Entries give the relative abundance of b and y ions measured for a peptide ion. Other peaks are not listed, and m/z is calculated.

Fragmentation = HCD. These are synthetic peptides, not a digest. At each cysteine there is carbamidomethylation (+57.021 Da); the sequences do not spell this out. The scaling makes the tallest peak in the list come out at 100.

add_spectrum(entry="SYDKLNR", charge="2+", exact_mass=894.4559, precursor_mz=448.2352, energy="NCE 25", peaks=[(175.119, 8, "y1"), (251.103, 22, "b2"), (265.674, 8, "y4(2+)"), (289.162, 12, "y2"), (323.188, 33, "y5(2+)"), (366.130, 12, "b3"), (402.246, 33, "y3"), (404.719, 31, "y6(2+)"), (494.225, 1, "b4"), (530.341, 34, "y4"), (607.309, 4, "b5"), (645.368, 100, "y5"), (721.352, 2, "b6"), (808.431, 3, "y6")])

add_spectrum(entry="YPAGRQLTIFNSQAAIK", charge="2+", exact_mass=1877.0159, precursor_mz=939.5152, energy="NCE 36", peaks=[(147.113, 76, "y1"), (260.197, 65, "y2"), (261.123, 13, "b2"), (331.234, 47, "y3"), (402.271, 34, "y4"), (444.240, 12, "b8(2+)"), (500.782, 9, "b9(2+)"), (545.283, 28, "b5"), (617.362, 13, "y6"), (631.338, 34, "b11(2+)"), (674.854, 42, "b12(2+)"), (738.883, 15, "b13(2+)"), (774.402, 40, "b14(2+)"), (786.426, 31, "b7"), (887.473, 64, "b8"), (1000.557, 100, "b9"), (1147.626, 68, "b10"), (1261.669, 36, "b11"), (1348.701, 13, "b12")])

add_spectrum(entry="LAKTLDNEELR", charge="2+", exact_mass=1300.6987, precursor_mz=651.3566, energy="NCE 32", peaks=[(175.119, 8, "y1"), (185.128, 9, "b2"), (288.203, 17, "y2"), (313.223, 8, "b3"), (414.271, 15, "b4"), (417.246, 5, "y3"), (527.355, 4, "b5"), (546.288, 3, "y4"), (559.296, 56, "y9(2+)"), (594.815, 20, "y10(2+)"), (660.331, 31, "y5"), (775.358, 35, "y6"), (888.442, 52, "y7"), (989.490, 100, "y8"), (1014.510, 2, "b9"), (1117.585, 16, "y9"), (1127.594, 1, "b10"), (1188.622, 4, "y10")])

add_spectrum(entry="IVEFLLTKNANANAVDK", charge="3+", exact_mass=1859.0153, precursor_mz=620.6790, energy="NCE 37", peaks=[(147.113, 55, "y1"), (213.160, 100, "b2"), (262.140, 77, "y2"), (342.202, 27, "b3"), (361.208, 32, "y3"), (432.245, 23, "y4"), (489.271, 10, "b4"), (522.775, 22, "y10(2+)"), (546.288, 21, "y5"), (573.299, 13, "y11(2+)"), (602.355, 7, "b5"), (617.325, 21, "y6"), (629.841, 15, "y12(2+)"), (686.383, 17, "y13(2+)"), (731.368, 24, "y7"), (759.917, 8, "y14(2+)"), (802.405, 29, "y8"), (916.448, 61, "y9"), (1044.543, 32, "y10"), (1145.591, 38, "y11"), (1258.675, 16, "y12")])

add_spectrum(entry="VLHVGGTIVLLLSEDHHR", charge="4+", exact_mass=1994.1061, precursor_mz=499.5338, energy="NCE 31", peaks=[(175.119, 81, "y1"), (213.160, 35, "b2"), (225.122, 7, "y3(2+)"), (312.178, 18, "y2"), (350.219, 35, "b3"), (390.673, 52, "y6(2+)"), (447.215, 100, "y7(2+)"), (449.237, 37, "y3"), (449.287, 19, "b4"), (503.757, 92, "y8(2+)"), (560.299, 70, "y9(2+)"), (563.330, 6, "b6"), (564.264, 20, "y4"), (609.833, 34, "y10(2+)"), (664.378, 90, "b7"), (693.306, 30, "y5"), (777.462, 62, "b8"), (780.338, 92, "y6"), (876.530, 39, "b9"), (893.422, 53, "y7")])

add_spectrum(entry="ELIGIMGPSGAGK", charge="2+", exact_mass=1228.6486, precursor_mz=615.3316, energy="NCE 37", peaks=[(147.113, 14, "y1"), (204.134, 12, "y2"), (243.134, 65, "b2"), (258.642, 1, "y6(2+)"), (275.171, 10, "y3"), (332.193, 26, "y4"), (356.218, 4, "b3"), (413.239, 15, "b4"), (419.225, 7, "y5"), (516.278, 52, "y6"), (526.324, 1, "b5"), (573.299, 100, "y7"), (704.340, 90, "y8"), (817.424, 13, "y9"), (874.445, 63, "y10"), (987.529, 17, "y11")])

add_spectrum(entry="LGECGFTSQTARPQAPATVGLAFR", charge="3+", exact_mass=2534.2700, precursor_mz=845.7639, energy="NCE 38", peaks=[(171.113, 53, "b2"), (175.119, 45, "y1"), (300.155, 27, "b3"), (322.187, 7, "y2"), (393.224, 8, "y3"), (460.186, 5, "b4"), (506.309, 5, "y4"), (563.330, 19, "y5"), (614.346, 3, "y12(2+)"), (662.398, 11, "y6"), (692.396, 8, "y13(2+)"), (727.915, 17, "y14(2+)"), (763.446, 9, "y7"), (778.439, 31, "y15(2+)"), (834.483, 16, "y8"), (842.468, 26, "y16(2+)"), (885.984, 76, "y17(2+)"), (931.536, 42, "y9"), (936.508, 100, "y18(2+)"), (1002.573, 16, "y10"), (1010.042, 32, "y19(2+)"), (1038.553, 80, "y20(2+)"), (1118.568, 43, "y21(2+)"), (1130.632, 3, "y11"), (1211.600, 21, "y23(2+)"), (1227.684, 63, "y12")])

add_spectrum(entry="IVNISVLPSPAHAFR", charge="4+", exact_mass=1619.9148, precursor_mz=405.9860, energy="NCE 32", peaks=[(175.119, 62, "y1"), (213.160, 51, "b2"), (265.645, 72, "y4(2+)"), (301.164, 4, "y5(2+)"), (322.187, 24, "y2"), (327.203, 100, "b3"), (349.690, 43, "y6(2+)"), (393.224, 70, "y3"), (440.287, 21, "b4"), (441.733, 11, "y8(2+)"), (498.275, 5, "y9(2+)"), (530.283, 88, "y4"), (601.320, 88, "y5"), (647.867, 2, "y12(2+)"), (698.373, 49, "y6"), (785.405, 14, "y7"), (882.458, 24, "y8")])

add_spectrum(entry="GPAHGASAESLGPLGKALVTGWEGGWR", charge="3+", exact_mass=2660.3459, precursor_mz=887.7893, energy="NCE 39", peaks=[(155.081, 60, "b2"), (175.119, 73, "y1"), (226.119, 15, "b3"), (361.198, 5, "y2"), (363.178, 36, "b4"), (418.220, 7, "y3"), (420.199, 18, "b5"), (424.196, 15, "y7(2+)"), (433.194, 6, "b10(2+)"), (475.241, 82, "y4"), (491.236, 24, "b6"), (578.268, 15, "b7"), (604.284, 17, "y5"), (649.305, 17, "b8"), (751.392, 6, "b17(2+)"), (778.348, 26, "b9"), (790.363, 19, "y6"), (847.385, 79, "y7"), (865.380, 31, "b10"), (948.432, 100, "y8"), (978.464, 15, "b11"), (1035.485, 51, "b12"), (1047.501, 86, "y9"), (1160.585, 61, "y10"), (1231.622, 83, "y11"), (1245.622, 7, "b14"), (1302.644, 8, "b15"), (1302.670, 8, "y26(2+)"), (1359.717, 14, "y12"), (1416.738, 38, "y13"), (1529.822, 8, "y14"), (1626.875, 9, "y15"), (1683.897, 13, "y16")])

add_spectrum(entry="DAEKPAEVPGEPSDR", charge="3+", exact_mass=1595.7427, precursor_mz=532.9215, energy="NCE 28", peaks=[(175.119, 4, "y1"), (187.071, 3, "b2"), (237.619, 5, "y4(2+)"), (290.146, 1, "y2"), (302.140, 1, "y5(2+)"), (316.114, 2, "b3"), (371.174, 3, "b7(2+)"), (377.178, 2, "y3"), (379.177, 100, "y7(2+)"), (420.709, 1, "b8(2+)"), (428.712, 2, "y8(2+)"), (444.209, 2, "b4"), (469.235, 1, "b9(2+)"), (474.231, 33, "y4"), (497.746, 1, "b10(2+)"), (541.262, 1, "b5"), (562.267, 1, "b11(2+)"), (577.278, 1, "y11(2+)"), (603.273, 5, "y5"), (612.299, 2, "b6"), (641.325, 1, "y12(2+)"), (660.295, 22, "y6"), (705.847, 1, "y13(2+)"), (741.341, 34, "b7"), (757.348, 47, "y7"), (840.410, 31, "b8"), (856.416, 1, "y8"), (994.484, 1, "b10"), (1123.527, 1, "b11")])

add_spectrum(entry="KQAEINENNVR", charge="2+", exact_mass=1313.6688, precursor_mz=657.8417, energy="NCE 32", peaks=[(175.119, 13, "y1"), (257.161, 12, "b2"), (274.187, 3, "y2"), (328.198, 6, "b3"), (388.230, 3, "y3"), (457.241, 4, "b4"), (502.273, 11, "y4"), (521.252, 2, "b9(2+)"), (570.325, 4, "b5"), (593.794, 7, "y10(2+)"), (631.316, 9, "y5"), (745.359, 38, "y6"), (813.410, 2, "b7"), (858.443, 32, "y7"), (987.485, 30, "y8"), (1041.496, 4, "b9"), (1058.522, 100, "y9"), (1140.564, 2, "b10"), (1186.581, 39, "y10")])

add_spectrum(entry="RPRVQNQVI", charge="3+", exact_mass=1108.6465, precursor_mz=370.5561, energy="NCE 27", peaks=[(132.102, 13, "y1"), (205.635, 1, "b3(2+)"), (231.170, 1, "y2"), (254.161, 1, "b2"), (255.169, 2, "b4(2+)"), (319.198, 4, "b5(2+)"), (376.220, 29, "b6(2+)"), (440.249, 100, "b7(2+)"), (489.783, 12, "b8(2+)"), (509.331, 1, "b4"), (751.432, 1, "b6"), (879.491, 2, "b7")])

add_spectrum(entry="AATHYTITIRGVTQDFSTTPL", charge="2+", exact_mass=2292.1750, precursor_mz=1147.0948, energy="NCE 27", peaks=[(229.155, 100, "y2"), (330.202, 20, "y3"), (381.188, 31, "b4"), (544.251, 31, "b5"), (645.299, 12, "b6"), (814.923, 40, "b15(2+)"), (888.457, 43, "b16(2+)"), (931.973, 24, "b17(2+)"), (982.497, 26, "b18(2+)"), (1025.534, 13, "y18(2+)"), (1033.021, 94, "b19(2+)"), (1128.616, 63, "b10"), (1284.706, 22, "b12"), (1535.806, 27, "y14"), (1628.839, 14, "b15")])

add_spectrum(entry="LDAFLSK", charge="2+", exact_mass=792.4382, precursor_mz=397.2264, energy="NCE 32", peaks=[(147.113, 21, "y1"), (229.118, 40, "b2"), (234.145, 67, "y2"), (300.155, 8, "b3"), (347.229, 35, "y3"), (447.224, 11, "b4"), (494.297, 21, "y4"), (565.334, 62, "y5"), (680.361, 100, "y6")])